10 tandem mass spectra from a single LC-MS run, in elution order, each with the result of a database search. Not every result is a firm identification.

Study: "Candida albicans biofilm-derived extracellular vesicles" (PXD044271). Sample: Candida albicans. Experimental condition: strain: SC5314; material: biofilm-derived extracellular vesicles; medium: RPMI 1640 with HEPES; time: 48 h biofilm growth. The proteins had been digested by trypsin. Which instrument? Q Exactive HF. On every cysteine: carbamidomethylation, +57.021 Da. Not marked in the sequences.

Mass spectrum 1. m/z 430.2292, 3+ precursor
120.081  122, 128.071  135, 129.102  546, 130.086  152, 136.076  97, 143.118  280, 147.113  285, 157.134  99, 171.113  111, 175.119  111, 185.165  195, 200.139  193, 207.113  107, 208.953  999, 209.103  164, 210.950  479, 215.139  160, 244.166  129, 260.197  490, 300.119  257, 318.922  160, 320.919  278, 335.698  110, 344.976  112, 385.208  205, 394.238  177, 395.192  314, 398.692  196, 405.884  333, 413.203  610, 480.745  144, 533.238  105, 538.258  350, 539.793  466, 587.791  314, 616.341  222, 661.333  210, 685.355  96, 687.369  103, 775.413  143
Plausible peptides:
  IVDDALKECPK via the M+1 peak	0.90
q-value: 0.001
Fragment ions:
mz,ion
147.113,y1
244.166,y2
533.238,y4
661.333,y5
480.745,y8++
538.258,y9++
587.791,y10++
129.102,y1-H2O
130.086,y1-NH3
185.165,a2

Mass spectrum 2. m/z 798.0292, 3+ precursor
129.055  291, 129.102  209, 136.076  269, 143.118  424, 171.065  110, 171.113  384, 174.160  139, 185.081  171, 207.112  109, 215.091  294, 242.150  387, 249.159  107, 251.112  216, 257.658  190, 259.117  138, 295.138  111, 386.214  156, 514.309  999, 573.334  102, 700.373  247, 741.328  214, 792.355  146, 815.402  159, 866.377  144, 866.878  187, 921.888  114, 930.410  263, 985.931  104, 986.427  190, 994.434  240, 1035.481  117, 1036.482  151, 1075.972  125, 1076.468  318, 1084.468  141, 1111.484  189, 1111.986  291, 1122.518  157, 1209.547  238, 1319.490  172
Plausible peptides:
  GIAYQQDAAGSVSSGYDADPNRK and a sodium ion in place of a proton (+21.982 Da), position not fixed by the fragments	0.90
Fragment ions:
mz,ion
514.309,y4
257.658,y4++
700.373,y6
815.402,y7
1035.481,y9
1122.518,y10
1209.547,y11
866.377,y17++
930.410,y18++
994.434,y19++
1075.972,y20++
1111.484,y21++
741.328,y21+++
171.113,b2
242.150,b3
1084.468,b11
129.102,y1-H2O
921.888,y18-NH3++
985.931,y19-NH3++
143.118,a2
792.355,precursor-NH3+++
136.076,imm. Y
866.878,y17++ isotope
986.427,y19-NH3++ isotope
1036.482,y9 isotope
1076.468,y20++ isotope
1111.986,y21++ isotope

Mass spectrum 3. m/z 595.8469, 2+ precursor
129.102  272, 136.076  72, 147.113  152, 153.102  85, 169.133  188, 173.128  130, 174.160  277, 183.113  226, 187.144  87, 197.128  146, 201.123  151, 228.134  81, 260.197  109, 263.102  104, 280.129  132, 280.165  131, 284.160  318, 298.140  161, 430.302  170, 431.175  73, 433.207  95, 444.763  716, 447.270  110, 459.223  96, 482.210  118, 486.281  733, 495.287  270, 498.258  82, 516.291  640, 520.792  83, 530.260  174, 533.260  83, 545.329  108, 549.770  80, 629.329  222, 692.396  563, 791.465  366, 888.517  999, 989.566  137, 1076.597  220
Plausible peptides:
  ISTPVFDAVIK via the M+1 peak	0.99
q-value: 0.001
Fragment ions:
mz,ion
147.113,y1
260.197,y2
430.302,y4
545.329,y5
692.396,y6
791.465,y7
888.517,y8
444.763,y8++
989.566,y9
495.287,y9++
1076.597,y10
201.123,b2
129.102,y1-H2O
486.281,y9-H2O++
183.113,b2-H2O
284.160,b3-H2O
173.128,a2
169.133,internal PV-CO
197.128,internal PV
263.102,internal FD
433.207,internal VFDA
459.223,internal PVFD
530.260,internal PVFDA
629.329,internal PVFDAV

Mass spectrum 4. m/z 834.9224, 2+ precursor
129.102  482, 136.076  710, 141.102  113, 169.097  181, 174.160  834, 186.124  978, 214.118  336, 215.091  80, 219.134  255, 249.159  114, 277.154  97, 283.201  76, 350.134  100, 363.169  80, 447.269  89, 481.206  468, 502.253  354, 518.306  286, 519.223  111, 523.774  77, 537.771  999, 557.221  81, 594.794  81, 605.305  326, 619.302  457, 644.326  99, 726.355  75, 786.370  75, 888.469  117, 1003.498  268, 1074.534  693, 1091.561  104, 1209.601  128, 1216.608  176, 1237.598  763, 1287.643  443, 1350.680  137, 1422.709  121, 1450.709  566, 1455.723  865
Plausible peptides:
  NVPAGYRPFVDAYIS	0.50
Fragment ions:
mz,ion
219.134,y2
1455.723,y13
214.118,b2
1216.608,b11
1287.643,b12
644.326,b12++
1450.709,b13
186.124,a2
1422.709,a13
350.134,internal DAY
136.076,imm. Y

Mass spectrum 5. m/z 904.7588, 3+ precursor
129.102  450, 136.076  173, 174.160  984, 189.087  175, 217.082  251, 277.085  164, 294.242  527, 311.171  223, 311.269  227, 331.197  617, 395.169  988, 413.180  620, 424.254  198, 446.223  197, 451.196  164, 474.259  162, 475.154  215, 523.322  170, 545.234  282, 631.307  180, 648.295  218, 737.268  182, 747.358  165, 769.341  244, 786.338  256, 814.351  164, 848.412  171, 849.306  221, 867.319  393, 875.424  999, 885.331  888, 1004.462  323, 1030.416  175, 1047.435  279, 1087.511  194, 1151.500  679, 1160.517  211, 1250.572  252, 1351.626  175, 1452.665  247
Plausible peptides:
  SEDSFGNPNVIVTTVM[Oxidation]EPFNADPSK via the M+1 peak	0.99
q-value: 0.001
Fragment ions:
mz,ion
331.197,y3
446.223,y4
631.307,y6
875.424,y8
1004.462,y9
1151.500,y10
1250.572,y11
1351.626,y12
1452.665,y13
217.082,b2
737.268,b7
1047.435,b10
1160.517,b11
129.102,y1-H2O
1030.416,b10-NH3
189.087,a2
311.171,internal PNV
424.254,internal PNVI
523.322,internal PNVIV
545.234,internal PFNAD

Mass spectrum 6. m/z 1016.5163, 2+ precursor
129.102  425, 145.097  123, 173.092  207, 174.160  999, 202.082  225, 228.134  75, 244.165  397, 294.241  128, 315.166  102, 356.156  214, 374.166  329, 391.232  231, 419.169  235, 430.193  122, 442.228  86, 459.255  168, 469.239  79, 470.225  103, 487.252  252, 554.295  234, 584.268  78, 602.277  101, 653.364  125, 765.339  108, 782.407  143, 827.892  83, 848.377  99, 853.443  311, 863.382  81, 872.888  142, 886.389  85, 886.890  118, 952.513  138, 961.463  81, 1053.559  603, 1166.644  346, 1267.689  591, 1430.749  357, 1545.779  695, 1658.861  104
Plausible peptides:
  TASNIDYTITVAEVYFPK	0.99
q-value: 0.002
Fragment ions:
mz,ion
244.165,y2
391.232,y3
554.295,y4
653.364,y5
782.407,y6
853.443,y7
952.513,y8
1053.559,y9
1166.644,y10
1267.689,y11
1430.749,y12
1545.779,y13
1658.861,y14
173.092,b2
374.166,b4
487.252,b5
602.277,b6
765.339,b7
129.102,y1-H2O
356.156,b4-H2O
469.239,b5-H2O
470.225,b5-NH3
584.268,b6-H2O
848.377,b8-H2O
961.463,b9-H2O
145.097,a2
459.255,a5
202.082,internal SN
228.134,internal NI
315.166,internal SNI
430.193,internal SNID

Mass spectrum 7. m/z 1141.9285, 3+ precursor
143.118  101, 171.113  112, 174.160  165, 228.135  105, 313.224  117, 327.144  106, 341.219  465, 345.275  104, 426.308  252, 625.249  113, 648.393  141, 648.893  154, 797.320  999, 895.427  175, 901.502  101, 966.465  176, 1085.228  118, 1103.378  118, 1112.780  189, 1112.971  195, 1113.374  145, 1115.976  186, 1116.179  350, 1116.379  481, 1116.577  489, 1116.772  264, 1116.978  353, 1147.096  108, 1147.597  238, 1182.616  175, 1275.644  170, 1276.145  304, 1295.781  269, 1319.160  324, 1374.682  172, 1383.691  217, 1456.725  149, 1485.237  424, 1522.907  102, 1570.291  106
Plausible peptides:
  GILGIGFQSGEATEFDYDNLPISLRNQGIIGK via the M+1 peak	0.90
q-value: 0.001
Fragment ions:
mz,ion
1295.781,y12
648.393,y12++
1522.907,y14
1147.096,y20++
1182.616,y21++
1275.644,y23++
1319.160,y24++
1456.725,y26++
1485.237,y27++
1570.291,y29++
171.113,b2
341.219,b4
1374.682,y25-NH3++
143.118,a2
313.224,a4
228.135,internal GIG
648.893,y12++ isotope
1147.597,y20++ isotope
1276.145,y23++ isotope

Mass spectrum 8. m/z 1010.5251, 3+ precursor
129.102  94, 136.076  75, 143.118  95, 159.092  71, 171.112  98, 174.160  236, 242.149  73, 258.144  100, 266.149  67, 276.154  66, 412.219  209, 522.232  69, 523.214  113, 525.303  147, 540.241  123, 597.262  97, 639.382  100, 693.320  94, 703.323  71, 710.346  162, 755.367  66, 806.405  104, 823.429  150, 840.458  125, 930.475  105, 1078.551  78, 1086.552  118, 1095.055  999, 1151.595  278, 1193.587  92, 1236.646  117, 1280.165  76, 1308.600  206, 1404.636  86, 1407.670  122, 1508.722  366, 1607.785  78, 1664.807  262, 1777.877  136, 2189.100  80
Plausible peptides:
  GLANNSGLIPSVQLGVTVDDFYEHLLEK via the M+1 peak	0.90
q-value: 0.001
Fragment ions:
mz,ion
276.154,y2
639.382,y5
1078.551,y8
1193.587,y9
1308.600,y10
1407.670,y11
1508.722,y12
1607.785,y13
1664.807,y14
1777.877,y15
2189.100,y19
1095.055,y19++
1151.595,y20++
1236.646,y22++
1280.165,y23++
171.112,b2
242.149,b3
840.458,b9
129.102,y1-H2O
258.144,y2-H2O
1086.552,y19-NH3++
540.241,b6-NH3
597.262,b7-NH3
710.346,b8-NH3
823.429,b9-NH3
143.118,a2
412.219,internal PSVQ
525.303,internal PSVQL
136.076,imm. Y

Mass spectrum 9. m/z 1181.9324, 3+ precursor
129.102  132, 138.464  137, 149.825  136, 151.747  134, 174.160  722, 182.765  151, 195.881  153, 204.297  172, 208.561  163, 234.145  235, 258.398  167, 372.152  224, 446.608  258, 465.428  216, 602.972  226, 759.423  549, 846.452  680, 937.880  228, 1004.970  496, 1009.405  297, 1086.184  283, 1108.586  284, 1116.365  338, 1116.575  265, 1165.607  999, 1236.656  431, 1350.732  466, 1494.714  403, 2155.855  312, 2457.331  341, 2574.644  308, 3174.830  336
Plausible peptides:
  YGQSNGWDVFNLLTIGNEAIIAGYVSPSELVSK via the M+2 peak	0.50
  YGQSN[Deamidated]GWDVFNLLTIGNEAIIAGYVSPSELVSK via the M+1 peak	0.05
Fragment ions (top candidate):
mz,ion
234.145,y2
759.423,y7
846.452,y8
1108.586,y10
1165.607,y11
129.102,y1-H2O
372.152,internal GNEA

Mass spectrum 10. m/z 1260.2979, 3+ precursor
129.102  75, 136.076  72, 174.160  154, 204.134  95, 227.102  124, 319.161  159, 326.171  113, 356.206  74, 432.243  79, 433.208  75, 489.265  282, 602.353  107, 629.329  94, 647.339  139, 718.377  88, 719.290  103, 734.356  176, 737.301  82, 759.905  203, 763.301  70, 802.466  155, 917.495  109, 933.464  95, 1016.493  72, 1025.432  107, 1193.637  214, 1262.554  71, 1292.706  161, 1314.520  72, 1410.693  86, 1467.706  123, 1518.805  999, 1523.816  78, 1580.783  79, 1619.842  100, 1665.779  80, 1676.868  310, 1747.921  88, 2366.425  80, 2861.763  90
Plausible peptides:
  FGLDTIANTTTFQGLYDATAGTPEVYLDSLLGLDGK via the M+1 peak	0.99
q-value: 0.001
Fragment ions:
mz,ion
204.134,y2
319.161,y3
432.243,y4
489.265,y5
602.353,y6
802.466,y8
917.495,y9
1193.637,y11
1292.706,y12
1518.805,y14
759.905,y14++
1619.842,y15
1676.868,y16
1747.921,y17
433.208,b4
647.339,b6
718.377,b7
933.464,b9
1410.693,b13
1467.706,b14
1580.783,b15
129.102,y1-H2O
629.329,b6-H2O
1016.493,b10-H2O
227.102,internal PE
326.171,internal PEV
136.076,imm. Y